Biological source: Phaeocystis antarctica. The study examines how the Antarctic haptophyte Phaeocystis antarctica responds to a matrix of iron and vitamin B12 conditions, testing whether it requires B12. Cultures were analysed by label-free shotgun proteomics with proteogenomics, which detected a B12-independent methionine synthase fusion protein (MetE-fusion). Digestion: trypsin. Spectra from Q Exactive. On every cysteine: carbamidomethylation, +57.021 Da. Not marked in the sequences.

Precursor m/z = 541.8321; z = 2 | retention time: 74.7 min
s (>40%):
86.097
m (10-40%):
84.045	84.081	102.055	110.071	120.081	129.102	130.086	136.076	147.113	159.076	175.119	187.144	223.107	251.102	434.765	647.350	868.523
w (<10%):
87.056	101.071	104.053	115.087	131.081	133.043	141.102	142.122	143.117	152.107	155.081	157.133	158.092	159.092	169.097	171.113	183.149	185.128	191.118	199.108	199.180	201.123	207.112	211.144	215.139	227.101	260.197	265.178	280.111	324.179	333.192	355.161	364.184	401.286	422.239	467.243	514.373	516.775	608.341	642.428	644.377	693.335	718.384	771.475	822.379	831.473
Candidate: LTPEQILLR
Match probability: 99%
Competing matches: none in contention
Mods: none; Formula: C49H87N13O14; Explained intensity: 38%; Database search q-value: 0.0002; Precursor neutral mass: 1081.650 Da
Fragment assignments: {"immonium E-H2O": 84.045, "immonium L/I": 86.097, "immonium Q": 101.071, "immonium E": 102.055, "y1-NH3": 158.092, "y1": 175.119, "a2": 187.144, "b2": 215.139, "internal PEQ": 355.161, "y3": 401.286, "y7++": 434.765, "y4": 514.373, "y5": 642.428, "y6": 771.475, "y7": 868.523}